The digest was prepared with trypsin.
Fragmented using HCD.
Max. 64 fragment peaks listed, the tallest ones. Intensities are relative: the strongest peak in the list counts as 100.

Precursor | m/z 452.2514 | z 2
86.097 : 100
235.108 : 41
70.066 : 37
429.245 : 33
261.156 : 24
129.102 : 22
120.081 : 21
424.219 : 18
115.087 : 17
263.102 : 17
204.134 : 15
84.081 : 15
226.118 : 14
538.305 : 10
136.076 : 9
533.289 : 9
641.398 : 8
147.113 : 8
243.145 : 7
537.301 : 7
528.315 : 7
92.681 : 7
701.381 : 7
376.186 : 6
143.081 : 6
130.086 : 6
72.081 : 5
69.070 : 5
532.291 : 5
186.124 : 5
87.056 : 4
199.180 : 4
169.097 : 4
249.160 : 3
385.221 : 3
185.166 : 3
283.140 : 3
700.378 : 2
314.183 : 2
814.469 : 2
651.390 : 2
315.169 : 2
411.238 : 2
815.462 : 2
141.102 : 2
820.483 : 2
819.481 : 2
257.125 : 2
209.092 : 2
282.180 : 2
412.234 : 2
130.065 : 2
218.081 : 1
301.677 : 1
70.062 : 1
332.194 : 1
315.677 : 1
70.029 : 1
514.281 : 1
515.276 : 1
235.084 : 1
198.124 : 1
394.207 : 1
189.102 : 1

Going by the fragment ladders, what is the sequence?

The precursor appears at m/z 452.2514 with charge 2+; its neutral mass is 902.488 Da.

The y series is read from the C-terminus and starts from water plus a proton (19.018):
y1 147.113: +128.095 = K
y2 204.134: +57.021 = G
y3 332.194: +128.060 = Q
y4 429.245: +97.051 = P
y5 528.315: +99.070 = V
y6 641.398: +113.083 = L/I
Interval from the last y ion to the full peptide (MH+): 262.10 = a mass that would fit D + F, or M + M

Reading from the N-terminal end, the b series starts at a proton (1.007):
b2 263.102: +262.095 = a mass that would fit D + F, or M + M
b3 376.186: +113.084 = L/I

Sequence with mass gaps: [262.095 Da]LVPQGK. Each L may be isoleucine.

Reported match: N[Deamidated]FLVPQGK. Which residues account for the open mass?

262.095 Da is N[Deamidated]F, whose residues add up to 262.095.
Its calculated mass is 902.486 Da, and the precursor gives 902.488.

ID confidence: almost certain
Fragment ions:
imm(P): 70.07
imm(V): 72.08
imm(K-NH3): 84.08
imm(L/I): 86.10
imm(F): 120.08
y_1-H2O: 129.10
y_1-NH3: 130.09
y_1: 147.11
y_2-H2O: 186.12
PQ-CO internal: 198.12
y_2: 204.13
PQ internal: 226.12
a_2: 235.11
b_2: 263.10
PQG internal: 283.14
y_3-H2O: 314.18
y_3-NH3: 315.17
y_3: 332.19
b_3: 376.19
y_4-H2O: 411.24
y_4: 429.25
y_5: 528.32
y_6: 641.40